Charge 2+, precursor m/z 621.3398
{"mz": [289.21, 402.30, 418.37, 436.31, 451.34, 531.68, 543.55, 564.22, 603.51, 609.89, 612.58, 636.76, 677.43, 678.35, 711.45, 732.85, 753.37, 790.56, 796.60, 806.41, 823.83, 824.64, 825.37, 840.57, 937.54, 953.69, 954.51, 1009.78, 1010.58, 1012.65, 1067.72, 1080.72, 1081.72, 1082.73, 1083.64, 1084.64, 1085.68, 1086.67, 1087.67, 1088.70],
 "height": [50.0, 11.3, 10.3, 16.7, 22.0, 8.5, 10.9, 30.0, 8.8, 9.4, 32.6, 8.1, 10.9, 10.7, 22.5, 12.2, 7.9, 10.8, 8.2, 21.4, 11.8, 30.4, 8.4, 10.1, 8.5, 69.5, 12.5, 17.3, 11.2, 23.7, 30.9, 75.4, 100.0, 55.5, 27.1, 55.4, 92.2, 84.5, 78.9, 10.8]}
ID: [+304.2071]-FC[+57.0215]VENIR
Assignment confidence: 0.90
Modified residues: a TMTpro tag on the N-terminus and carbamidomethylation on C2
Error: +7.4 ppm
Cleavages seen: 4 of 6
Fragment matches: 402.30 y3 | 612.58 p-H2O 2+ | 711.45 b3 | 790.56 y6 | 840.57 b4 | 937.54 b5-NH3 | 1067.72 b6

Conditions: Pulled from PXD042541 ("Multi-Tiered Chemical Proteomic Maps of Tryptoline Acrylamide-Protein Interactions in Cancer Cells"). Sample from Homo sapiens. Conditions of this sample: strain: Ramos; material: cells. Protease: trypsin. Ion dissociation was performed by CID. Low-resolution MS/MS; allow 0.5 m/z on fragment masses.